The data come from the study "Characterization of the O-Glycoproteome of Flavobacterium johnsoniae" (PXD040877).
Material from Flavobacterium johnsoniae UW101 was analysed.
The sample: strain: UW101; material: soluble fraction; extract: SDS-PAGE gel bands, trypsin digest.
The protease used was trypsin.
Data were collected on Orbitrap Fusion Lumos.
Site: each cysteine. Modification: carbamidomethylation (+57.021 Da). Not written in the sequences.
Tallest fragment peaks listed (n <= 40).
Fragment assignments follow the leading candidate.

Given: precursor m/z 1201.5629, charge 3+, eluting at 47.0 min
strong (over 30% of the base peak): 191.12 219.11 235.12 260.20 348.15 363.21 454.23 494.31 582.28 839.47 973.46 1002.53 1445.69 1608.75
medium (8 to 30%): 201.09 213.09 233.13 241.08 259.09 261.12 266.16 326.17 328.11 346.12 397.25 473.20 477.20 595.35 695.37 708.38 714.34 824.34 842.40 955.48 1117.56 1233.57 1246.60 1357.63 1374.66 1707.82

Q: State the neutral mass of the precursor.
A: 3601.667 Da, found by subtracting 1.00728 from the m/z and multiplying the difference by 3.

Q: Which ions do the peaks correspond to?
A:
260.20 → y(2) +KL
397.25 → y(3) +H
494.31 → y(4) +P
595.35 → y(5) +T
839.47 → y(7) +PF
1002.53 → y(8) +Y
1117.56 → y(9) +D
1246.60 → y(10) +E
1374.66 → y(11) +Q
1445.69 → y(12) +A
1608.75 → y(13) +Y
1707.82 → y(14) +V
219.11 → b(2) +FA
348.15 → b(3) +E
477.20 → b(4) +E
824.34 → b(7) +SPY
1357.63 → y(11)-NH3
714.34 → y(12)-H2O²⁺
191.12 → a(2)
201.09 → int. AE
213.09 → int. PD
233.13 → int. PY-CO
235.12 → int. PH
241.08 → int. EE-H2O
259.09 → int. EE
261.12 → int. PY
266.16 → int. HK
326.17 → int. PDL
328.11 → int. EES-H2O
346.12 → int. EES
363.21 → int. PHK
454.23 → int. PDLQ
473.20 → int. PYPD
582.28 → int. PDLQQ
695.37 → int. PDLQQL
708.38 → int. PFTPHK

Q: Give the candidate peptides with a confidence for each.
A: FAEESPYPDLQQLYDVVYAQEDYPFTPHKL, 99%

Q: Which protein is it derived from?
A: Pyruvate dehydrogenase E1 component subunit alpha (pdhA, A5FJN8), residues 303 to 332.